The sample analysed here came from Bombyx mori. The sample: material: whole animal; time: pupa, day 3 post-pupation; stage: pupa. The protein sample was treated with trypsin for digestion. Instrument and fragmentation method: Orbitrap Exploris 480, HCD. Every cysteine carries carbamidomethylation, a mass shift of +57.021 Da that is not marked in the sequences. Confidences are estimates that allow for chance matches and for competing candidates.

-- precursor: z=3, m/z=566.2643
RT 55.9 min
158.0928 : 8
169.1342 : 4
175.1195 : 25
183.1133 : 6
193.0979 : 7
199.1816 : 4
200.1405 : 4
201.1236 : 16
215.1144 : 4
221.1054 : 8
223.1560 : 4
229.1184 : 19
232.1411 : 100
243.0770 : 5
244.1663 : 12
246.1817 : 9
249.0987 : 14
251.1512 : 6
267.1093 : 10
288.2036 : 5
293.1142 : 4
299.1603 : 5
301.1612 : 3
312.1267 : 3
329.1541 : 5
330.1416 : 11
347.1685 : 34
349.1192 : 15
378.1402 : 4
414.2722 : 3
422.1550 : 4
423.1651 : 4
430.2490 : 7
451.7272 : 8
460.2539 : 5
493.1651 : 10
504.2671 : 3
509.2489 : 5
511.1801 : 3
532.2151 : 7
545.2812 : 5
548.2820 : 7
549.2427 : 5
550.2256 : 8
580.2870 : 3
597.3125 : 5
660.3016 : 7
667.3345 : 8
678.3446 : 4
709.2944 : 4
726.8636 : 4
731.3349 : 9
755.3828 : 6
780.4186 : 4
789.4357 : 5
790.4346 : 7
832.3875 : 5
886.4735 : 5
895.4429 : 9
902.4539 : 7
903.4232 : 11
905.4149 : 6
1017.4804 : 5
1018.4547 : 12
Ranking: {"EHEDYKDLYEEVK": "90%"}
Formula: C75H109N17O28 | Calculated monoisotopic mass: 1695.7628 Da | Error: +4.9 ppm | Cleavages seen: 7 of 12 | Neutral mass: 1695.771 Da | Order taken from the database: E1-H2, E3-D4, Y5-K6, V12-K13
Assigned peaks:
246.1817: y2
504.2671: y4
667.3345: y5
780.4186: y6
895.4429: y7
267.1093: b2
511.1801: b4
249.0987: b2-18
378.1402: b3-18
493.1651: b4-18